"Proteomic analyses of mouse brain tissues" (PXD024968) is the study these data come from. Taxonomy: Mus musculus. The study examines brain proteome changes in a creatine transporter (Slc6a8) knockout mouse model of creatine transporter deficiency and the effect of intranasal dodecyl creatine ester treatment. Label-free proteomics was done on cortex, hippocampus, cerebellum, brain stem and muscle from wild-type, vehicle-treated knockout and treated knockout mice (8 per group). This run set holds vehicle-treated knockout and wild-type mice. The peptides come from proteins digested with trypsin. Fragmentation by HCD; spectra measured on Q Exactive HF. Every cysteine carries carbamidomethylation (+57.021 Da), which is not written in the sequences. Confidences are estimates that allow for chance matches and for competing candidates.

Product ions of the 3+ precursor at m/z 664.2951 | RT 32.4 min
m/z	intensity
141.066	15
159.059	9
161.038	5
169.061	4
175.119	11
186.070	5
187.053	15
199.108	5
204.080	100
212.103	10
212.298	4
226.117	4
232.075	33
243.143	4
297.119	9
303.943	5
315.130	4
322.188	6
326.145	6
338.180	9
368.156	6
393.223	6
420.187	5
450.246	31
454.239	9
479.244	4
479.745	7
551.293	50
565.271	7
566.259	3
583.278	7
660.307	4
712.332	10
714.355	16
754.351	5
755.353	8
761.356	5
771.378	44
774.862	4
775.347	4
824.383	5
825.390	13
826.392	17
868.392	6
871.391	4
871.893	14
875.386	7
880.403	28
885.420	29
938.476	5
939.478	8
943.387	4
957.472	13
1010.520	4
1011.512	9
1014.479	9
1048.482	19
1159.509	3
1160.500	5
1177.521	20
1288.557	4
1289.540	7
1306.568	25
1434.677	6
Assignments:
204.08: a2
551.29: y5
771.38: y7
232.08: b2
450.25: y4
885.42: y8
880.40: y15^2
1306.57: y11
1177.52: y10
1048.48: y9
714.36: y6
871.89: y15-NH3^2
175.12: y1
212.10: PN internal
454.24: PNNK internal
1289.54: y11-NH3
393.22: y3
326.15: PNN internal
868.39: y8-NH3
322.19: y2
1160.50: y10-NH3
754.35: y7-NH3
243.14: NK internal
1288.56: y11-H2O
871.39: y15-H2O^2
774.86: y13^2
943.39: b8
1159.51: y10-H2O
Putative IDs:
1. CAPNNKEEYNGYTGAFR - 0.99
Mods: only the fixed ones | Elemental formula: C85H123N25O29S | Precursor error: -0.2 ppm | Backbone bonds with an ion: 13 of 16 | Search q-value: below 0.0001 | Precursor neutral mass: 1989.863 Da